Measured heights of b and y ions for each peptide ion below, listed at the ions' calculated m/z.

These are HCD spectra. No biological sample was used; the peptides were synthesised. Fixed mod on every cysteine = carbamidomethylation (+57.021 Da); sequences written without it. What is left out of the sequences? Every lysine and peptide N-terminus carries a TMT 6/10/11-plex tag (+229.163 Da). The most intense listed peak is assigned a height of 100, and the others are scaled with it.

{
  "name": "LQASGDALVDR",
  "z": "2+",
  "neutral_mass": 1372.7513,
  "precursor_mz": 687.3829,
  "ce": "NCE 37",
  "peaks": {"175.119": [100, "y1"], "290.146": [7, "y2"], "343.254": [42, "b1"], "389.214": [4, "y3"], "471.313": [32, "b2"], "502.298": [4, "y4"], "542.350": [16, "b3"], "573.336": [91, "y5"], "629.382": [9, "b4"], "686.403": [5, "b5"], "688.362": [3, "y6"], "745.384": [6, "y7"], "801.430": [74, "b6"], "832.416": [13, "y8"], "872.468": [47, "b7"], "903.453": [22, "y9"], "985.552": [30, "b8"], "1031.512": [27, "y10"], "1084.620": [6, "b9"], "1199.647": [28, "b10"]}
}

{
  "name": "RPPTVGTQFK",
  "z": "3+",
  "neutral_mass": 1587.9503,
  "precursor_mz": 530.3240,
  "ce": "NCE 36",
  "peaks": {"193.639": [4, "b1(2+)"], "262.176": [5, "y2(2+)"], "290.692": [1, "b3(2+)"], "326.205": [4, "y3(2+)"], "341.216": [13, "b4(2+)"], "376.276": [72, "y1"], "386.271": [29, "b1"], "390.750": [6, "b5(2+)"], "419.261": [13, "b6(2+)"], "469.785": [17, "b7(2+)"], "523.344": [100, "y2"], "533.814": [37, "b8(2+)"], "553.824": [2, "y8(2+)"], "602.350": [19, "y9(2+)"], "607.348": [13, "b9(2+)"], "651.403": [36, "y3"], "681.424": [6, "b4"], "752.450": [17, "y4"], "780.493": [7, "b5"], "809.472": [43, "y5"], "837.514": [7, "b6"], "908.540": [13, "y6"], "938.562": [7, "b7"], "1009.588": [4, "y7"], "1066.621": [11, "b8"], "1203.693": [8, "y9"], "1213.689": [5, "b9"]}
}

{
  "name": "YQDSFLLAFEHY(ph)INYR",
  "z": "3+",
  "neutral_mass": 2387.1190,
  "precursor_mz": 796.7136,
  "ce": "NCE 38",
  "peaks": {"175.119": [22, "y1"], "338.182": [12, "y2"], "393.234": [10, "b1"], "452.225": [17, "y3"], "473.203": [38, "y6(2+)"], "521.292": [8, "b2"], "537.724": [4, "y7(2+)"], "565.309": [20, "y4"], "611.258": [14, "y8(2+)"], "636.319": [38, "b3"], "646.777": [10, "y9(2+)"], "703.319": [4, "y10(2+)"], "723.351": [55, "b4"], "790.901": [3, "b11(2+)"], "808.339": [36, "y5"], "870.419": [100, "b5"], "912.416": [2, "b12(2+)"], "945.398": [33, "y6"], "983.504": [67, "b6"], "1074.440": [6, "y7"], "1096.588": [20, "b7"], "1167.625": [12, "b8"], "1221.509": [18, "y8"], "1292.546": [20, "y9"], "1314.693": [2, "b9"], "1405.630": [8, "y10"], "1443.736": [3, "b10"]}
}

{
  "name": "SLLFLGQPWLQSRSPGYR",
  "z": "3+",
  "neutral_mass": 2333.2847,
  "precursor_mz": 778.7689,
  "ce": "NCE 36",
  "peaks": {"175.119": [56, "y1"], "317.202": [36, "b1"], "411.714": [4, "y7(2+)"], "430.286": [40, "b2"], "492.257": [28, "y4"], "543.370": [60, "b3"], "579.289": [24, "y5"], "673.852": [24, "y11(2+)"], "690.439": [100, "b4"], "737.881": [4, "y12(2+)"], "766.392": [28, "y13(2+)"], "803.523": [44, "b5"], "822.422": [4, "y7"], "822.934": [20, "y14(2+)"], "860.544": [44, "b6"], "878.509": [12, "b13(2+)"], "896.468": [44, "y15(2+)"], "922.025": [8, "b14(2+)"], "950.480": [4, "y8"], "953.010": [36, "y16(2+)"], "988.603": [76, "b7"], "999.062": [8, "b16(2+)"], "1009.552": [28, "y17(2+)"], "1080.594": [36, "b17(2+)"], "1346.696": [8, "y11"]}
}